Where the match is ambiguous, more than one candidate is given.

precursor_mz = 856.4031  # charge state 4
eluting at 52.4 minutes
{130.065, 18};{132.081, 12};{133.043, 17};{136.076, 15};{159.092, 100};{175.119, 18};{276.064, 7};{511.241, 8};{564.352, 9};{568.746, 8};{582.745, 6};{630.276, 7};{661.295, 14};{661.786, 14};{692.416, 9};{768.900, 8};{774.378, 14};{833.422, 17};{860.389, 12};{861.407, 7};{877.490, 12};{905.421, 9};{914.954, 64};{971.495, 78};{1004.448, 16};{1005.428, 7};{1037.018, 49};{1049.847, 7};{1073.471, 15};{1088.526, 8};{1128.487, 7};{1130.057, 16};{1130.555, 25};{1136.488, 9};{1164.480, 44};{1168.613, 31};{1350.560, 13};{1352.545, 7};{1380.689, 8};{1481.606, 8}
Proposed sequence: C(+57.02)N(+0.98)SIRVESGC(+57.02)WMLYERPN(+0.98)YQGQQYLLR (strong, 95%)
Molecular formula: C148H224N42O46S3; Precursor error: +5.6 ppm; Matched intensity: 79%; From protein: Gamma-crystallin C (CRYGC, P07315); Organism: Homo sapiens; Precursor neutral mass: 3421.583 Da; Order not fixed by the main ion series: C1-N2, S3-E7, S8-G9, P17-N18, Y19-Q20, G21-Q22, Y24-L26
Marked peaks: 159.092: imm W, 971.495: y15++, 914.954: y14++, 1037.018: y16++, 1164.480: b10+, 1168.613: y9+, 1130.555: y17++ iso1, 175.119: y1+, 133.043: a1+, 833.422: y13++, 1004.448: b9+, 1130.057: y17++, 136.076: imm Y, 1350.560: b11+, 877.490: y7+, 860.389: b7+, 692.416: y5+, 564.352: y4+, 1136.488: a10+, 1380.689: y11+, 1481.606: b12+, 768.900: y12++, 1049.847: y25+++, 276.064: b2+, 582.745: b10++

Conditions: Species sampled: Homo sapiens. Sample details: material: lens fiber cells; extract: urea-soluble fraction; lens region: inner nucleus. Protease for the digest: trypsin. Precursors were fragmented using HCD; instrument: Q Exactive.